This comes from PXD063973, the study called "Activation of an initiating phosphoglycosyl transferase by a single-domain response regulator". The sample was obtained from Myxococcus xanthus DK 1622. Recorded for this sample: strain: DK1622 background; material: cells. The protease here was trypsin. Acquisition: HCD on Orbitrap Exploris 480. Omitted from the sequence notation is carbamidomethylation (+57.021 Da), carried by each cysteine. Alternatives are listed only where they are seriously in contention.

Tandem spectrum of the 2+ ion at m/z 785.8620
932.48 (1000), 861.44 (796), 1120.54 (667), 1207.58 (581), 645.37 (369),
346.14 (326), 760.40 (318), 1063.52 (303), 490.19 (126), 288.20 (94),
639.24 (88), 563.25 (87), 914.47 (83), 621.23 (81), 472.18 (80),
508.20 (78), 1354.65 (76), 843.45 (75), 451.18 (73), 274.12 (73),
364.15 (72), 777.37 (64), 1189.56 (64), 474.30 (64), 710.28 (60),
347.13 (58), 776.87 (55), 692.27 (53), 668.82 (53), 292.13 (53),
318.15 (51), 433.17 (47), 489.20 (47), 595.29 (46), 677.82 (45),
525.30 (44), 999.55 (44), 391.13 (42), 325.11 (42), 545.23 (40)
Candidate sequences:
1) DTFSGMATDGNSVLR | 0.99
Mods: none; Monoisotopic mass: 1569.7093 Da; Precursor error: +0.1 ppm; Intensity explained: 89%; Backbone bonds with an ion: 10 of 14; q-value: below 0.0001; From protein: 2-oxoglutarate-dependent ethylene/succinate-forming enzyme (MXAN_1466, Q1DCA0); Residues: 164-178; Species: Myxococcus xanthus
Peak labels: 274.12: int. FSG-H2O, 288.20: y2, 292.13: int. FSG, 346.14: b3-H2O, 364.15: b3, 433.17: b4-H2O, 451.18: b4, 474.30: y4, 490.19: b5-H2O, 508.20: b5, 595.29: y12-H2O++, 621.23: b6-H2O, 639.24: b6, 645.37: y6, 668.82: y13-H2O++, 677.82: y13++, 692.27: b7-H2O, 710.28: b7, 760.40: y7, 861.44: y8, 914.47: y9-H2O, 932.48: y9, 1063.52: y10, 1120.54: y11, 1189.56: y12-H2O, 1207.58: y12, 1354.65: y13